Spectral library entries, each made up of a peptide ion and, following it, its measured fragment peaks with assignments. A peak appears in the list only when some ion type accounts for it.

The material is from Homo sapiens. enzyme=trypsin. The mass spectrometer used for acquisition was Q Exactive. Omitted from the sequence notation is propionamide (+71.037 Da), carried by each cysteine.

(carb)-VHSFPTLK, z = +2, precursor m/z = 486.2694
70.0655 37 immonium P
72.0812 42 immonium V
74.0604 5 immonium T
84.0811 42 immonium K-17
86.0967 96 immonium L/I
110.0713 100 immonium H
115.0866 16 a1
120.0807 40 immonium F
129.1021 65 y1-18
130.0861 38 y1-17
143.0813 5 b1
147.1125 55 y1
171.1122 6 int. PT-28
181.0963 5 int. PT-18
199.1073 5 int. PT
215.1384 8 int. TL
225.0977 10 int. HS
260.1964 20 y2
280.1399 20 b2
294.1806 6 y5-18^2
349.1599 5 b3-18
367.1718 8 b3
372.1664 5 int. HSF
440.2861 7 y4-18
458.2969 37 y4
496.2296 14 b4-18
514.2408 8 b4
605.3656 10 y5
692.3958 36 y6
811.4424 46 y7-18
829.4479 81 y7
ID confidence: probable

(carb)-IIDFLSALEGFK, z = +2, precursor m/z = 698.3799
84.0448 2 immonium E-18
84.0811 6 immonium K-17
86.0968 100 immonium L/I
102.0552 4 immonium E
120.0808 20 immonium F
129.1023 52 a1
130.0865 2 y1-17
147.1126 9 y1
157.0971 48 b1
157.1337 2 int. AL-28
185.1283 3 int. AL
187.0707 1 int. EG
201.1234 4 int. LS
229.1173 6 int. ID
235.1083 2 int. DF-28
243.1321 1 int. LE
263.1016 2 int. DF
270.1801 8 b2
294.1787 2 y2
351.2023 9 y3
385.2087 19 b3
480.2465 3 y4
532.2777 3 b4
593.3228 3 y5
664.3651 4 y6
751.3939 10 y7
ID confidence: probable

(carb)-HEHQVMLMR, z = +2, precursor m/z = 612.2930
72.0811 30 immonium V
84.0445 13 immonium E-18
86.0966 99 immonium L/I
101.0710 21 immonium Q
102.0550 16 immonium E
104.0530 11 immonium M
110.0713 100 immonium H
153.0767 31 a1
175.1186 78 y1
181.0716 39 b1
310.1144 17 b2
419.2427 10 y3
550.2830 30 y4
558.2026 12 b4-17
649.3506 39 y5
777.4062 41 y6
914.4709 60 y7
ID confidence: probable